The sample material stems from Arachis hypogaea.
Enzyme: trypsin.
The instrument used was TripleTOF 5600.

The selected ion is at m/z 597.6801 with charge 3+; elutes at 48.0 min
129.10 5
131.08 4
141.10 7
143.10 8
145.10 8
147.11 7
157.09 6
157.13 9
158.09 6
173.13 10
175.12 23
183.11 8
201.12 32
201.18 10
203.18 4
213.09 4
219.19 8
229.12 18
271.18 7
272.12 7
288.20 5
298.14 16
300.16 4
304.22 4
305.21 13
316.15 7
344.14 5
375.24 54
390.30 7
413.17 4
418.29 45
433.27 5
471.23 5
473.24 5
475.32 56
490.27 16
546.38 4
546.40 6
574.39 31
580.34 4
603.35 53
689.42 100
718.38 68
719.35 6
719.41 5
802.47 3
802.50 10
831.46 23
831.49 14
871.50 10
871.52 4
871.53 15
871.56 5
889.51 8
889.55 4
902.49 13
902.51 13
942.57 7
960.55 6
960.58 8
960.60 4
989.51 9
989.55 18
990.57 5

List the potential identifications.
[iTRAQ8plex]-LGVDLSAIDLDSIR
Estimated confidence: near certain

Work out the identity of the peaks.
mz,ion
689.42,b4
718.38,y6
475.32,b2
375.24,y3
603.35,y5
418.29,b1
201.12,int LS
574.39,b3
831.46,y7
175.12,y1
229.12,int DL
298.14,int DLS-H2O
490.27,y4
902.49,y8
802.50,b5
989.51,y9
183.11,int LS-H2O
889.51,b6
960.58,b7
390.30,a1
272.12,int GVD
942.57,b7-H2O
271.18,y2-NH3
316.15,int DLS
158.09,y1-NH3
546.40,a3
288.20,y2
344.14,int DLD
473.24,y4-NH3
300.16,int AID
871.52,b6-H2O

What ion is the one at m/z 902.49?
The ion y8 accounts for m/z 902.49: the last 8 residues (AIDLDSIR), charge 1+.

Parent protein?
Eukaryotic translation initiation factor 3 subunit B (Ahy_B10g104643, A0A444X619), residues 17 to 30; it is shared, with other genes numbering 1.

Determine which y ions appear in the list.
y1, y2, y3, y4, y5, y6, y7, y8 and y9.